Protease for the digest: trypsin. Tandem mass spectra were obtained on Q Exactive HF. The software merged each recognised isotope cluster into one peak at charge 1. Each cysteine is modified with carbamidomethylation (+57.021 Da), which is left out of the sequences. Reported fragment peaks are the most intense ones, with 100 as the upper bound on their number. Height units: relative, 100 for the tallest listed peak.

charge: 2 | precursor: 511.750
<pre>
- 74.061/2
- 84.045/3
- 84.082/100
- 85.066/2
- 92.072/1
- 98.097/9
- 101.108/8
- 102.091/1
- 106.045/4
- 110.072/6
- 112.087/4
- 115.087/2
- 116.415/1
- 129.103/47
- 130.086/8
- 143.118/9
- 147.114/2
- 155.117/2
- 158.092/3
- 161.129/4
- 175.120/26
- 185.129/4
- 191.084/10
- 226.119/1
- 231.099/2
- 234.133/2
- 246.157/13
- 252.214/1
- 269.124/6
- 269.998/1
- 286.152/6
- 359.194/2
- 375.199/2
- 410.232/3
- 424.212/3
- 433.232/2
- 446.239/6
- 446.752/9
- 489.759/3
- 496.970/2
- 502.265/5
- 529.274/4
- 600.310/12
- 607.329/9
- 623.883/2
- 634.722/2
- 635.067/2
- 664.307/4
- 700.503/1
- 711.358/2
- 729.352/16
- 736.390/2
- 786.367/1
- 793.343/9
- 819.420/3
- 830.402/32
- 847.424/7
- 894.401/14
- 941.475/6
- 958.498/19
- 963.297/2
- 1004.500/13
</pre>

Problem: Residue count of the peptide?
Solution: 9 residues.

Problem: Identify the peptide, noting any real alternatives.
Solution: KTEAM(ox)AEAR (0.99)

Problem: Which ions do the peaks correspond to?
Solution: {"imm(T)": 74.061, "imm(E-H2O)": 84.045, "imm(K-NH3)": 84.082, "a1+": 101.108, "imm(R-NH3)": 112.087, "y1-NH3+": 158.092, "y1+": 175.120, "y2+": 246.157, "b3+": 359.194, "y3+": 375.199, "y4+": 446.239, "y5-CH4SO+": 529.274, "y6-CH4SO+": 600.310, "y6+": 664.307, "y7-CH4SO+": 729.352, "y7+": 793.343, "y8-CH4SO+": 830.402, "y8+": 894.401}

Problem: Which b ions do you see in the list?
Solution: b3.